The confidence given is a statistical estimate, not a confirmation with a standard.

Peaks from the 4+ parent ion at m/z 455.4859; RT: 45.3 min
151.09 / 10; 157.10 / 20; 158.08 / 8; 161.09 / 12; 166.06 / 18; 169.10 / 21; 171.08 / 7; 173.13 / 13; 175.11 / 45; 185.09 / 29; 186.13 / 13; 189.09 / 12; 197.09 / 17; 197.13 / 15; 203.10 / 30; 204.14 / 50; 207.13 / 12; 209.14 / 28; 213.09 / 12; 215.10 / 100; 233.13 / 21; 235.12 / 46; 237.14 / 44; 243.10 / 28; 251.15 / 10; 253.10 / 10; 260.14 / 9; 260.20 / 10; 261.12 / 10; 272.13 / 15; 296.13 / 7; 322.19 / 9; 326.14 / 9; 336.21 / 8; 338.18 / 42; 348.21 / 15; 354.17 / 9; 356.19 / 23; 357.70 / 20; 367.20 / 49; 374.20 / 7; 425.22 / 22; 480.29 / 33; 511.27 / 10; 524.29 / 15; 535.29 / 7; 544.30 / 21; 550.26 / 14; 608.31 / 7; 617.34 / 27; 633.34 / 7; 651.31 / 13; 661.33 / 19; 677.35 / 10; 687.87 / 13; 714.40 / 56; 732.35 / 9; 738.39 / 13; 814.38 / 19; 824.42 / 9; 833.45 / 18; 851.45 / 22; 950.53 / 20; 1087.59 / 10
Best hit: [+42.0106]-AETTSTVHVHPHLYGK
P(correct): 0.75
Precursor neutral mass: 1817.914 Da
Matched peaks: 204.14 [y2] | 367.20 [y3] | 480.29 [y4] | 617.34 [y5] | 714.40 [y6] | 357.70 [y6 2+] | 851.45 [y7] | 950.53 [y8] | 1087.59 [y9] | 544.30 [y9 2+] | 687.87 [y12 2+] | 738.39 [y13 2+] | 243.10 [b2] | 732.35 [b7] | 186.13 [y2-H2O] | 326.14 [b3-H2O] | 661.33 [b12-H2O 2+] | 215.10 [a2] | 336.21 [int. VHV] | 338.18 [int. TVH] | 348.21 [int. PHL] | 374.20 [int. HVH] | 425.22 [int. STVH] | 511.27 [int. PHLY]

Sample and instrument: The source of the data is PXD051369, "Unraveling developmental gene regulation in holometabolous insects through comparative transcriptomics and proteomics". The analysed material came from Bombyx mori. Developmental time course of the silkworm Bombyx mori covering egg, larval, pupal and adult stages, profiled by paired proteomics and 3' RNA-seq from the same whole-animal samples. Five pooled replicates per timepoint were measured by label-free single-shot proteomics to characterise stage-specific protein dynamics and compare them with transcripts and with Drosophila melanogaster. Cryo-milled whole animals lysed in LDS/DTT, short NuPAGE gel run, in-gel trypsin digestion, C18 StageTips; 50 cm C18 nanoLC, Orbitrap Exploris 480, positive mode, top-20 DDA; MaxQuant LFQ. Enzymatic digestion was performed using trypsin. Which instrument and fragmentation? Orbitrap Exploris 480 and HCD.